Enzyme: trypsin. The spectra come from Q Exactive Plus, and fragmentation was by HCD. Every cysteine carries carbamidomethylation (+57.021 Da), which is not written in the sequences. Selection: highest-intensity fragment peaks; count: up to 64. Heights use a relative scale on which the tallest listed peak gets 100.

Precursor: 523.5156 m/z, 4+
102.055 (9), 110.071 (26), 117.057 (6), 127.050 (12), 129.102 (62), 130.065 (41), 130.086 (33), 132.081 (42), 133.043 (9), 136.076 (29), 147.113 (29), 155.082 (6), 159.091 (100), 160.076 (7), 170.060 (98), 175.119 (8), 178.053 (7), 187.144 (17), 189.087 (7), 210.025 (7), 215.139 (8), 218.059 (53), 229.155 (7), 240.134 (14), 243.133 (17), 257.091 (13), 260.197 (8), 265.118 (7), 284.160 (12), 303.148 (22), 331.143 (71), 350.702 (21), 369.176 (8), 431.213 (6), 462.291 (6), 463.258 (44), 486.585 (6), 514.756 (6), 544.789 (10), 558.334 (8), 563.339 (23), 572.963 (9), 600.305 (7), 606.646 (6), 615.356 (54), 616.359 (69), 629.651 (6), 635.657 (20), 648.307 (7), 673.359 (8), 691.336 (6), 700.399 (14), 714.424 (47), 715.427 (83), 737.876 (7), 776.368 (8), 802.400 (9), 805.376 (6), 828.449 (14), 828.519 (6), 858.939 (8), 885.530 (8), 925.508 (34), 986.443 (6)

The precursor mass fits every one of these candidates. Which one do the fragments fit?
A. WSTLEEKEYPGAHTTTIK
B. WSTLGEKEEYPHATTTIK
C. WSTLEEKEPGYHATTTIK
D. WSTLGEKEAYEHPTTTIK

WSTLEEKEYPGAHTTTIK, choice A. Matched b and y ions: 17 for A, 9 for B, 12 for C and 9 for D.

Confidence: 99%
Annotation: 159.091 immonium W, 129.102 y1-H2O, 463.258 y9++, 925.508 y9, 130.086 y1-NH3, 147.113 y1, 136.076 immonium Y, 110.071 immonium H, 563.339 y5, 350.702 y6++, 635.657 y17+++, 828.449 y8, 700.399 y6, 544.789 y10++, 572.963 y15+++, 802.400 y14++, 102.055 immonium E, 260.197 y2, 858.939 y15++, 673.359 y12++, 737.876 y13++, 600.305 y11-H2O++, 462.291 y4, 431.213 int. STLE, 986.443 b8-NH3, 606.646 y16+++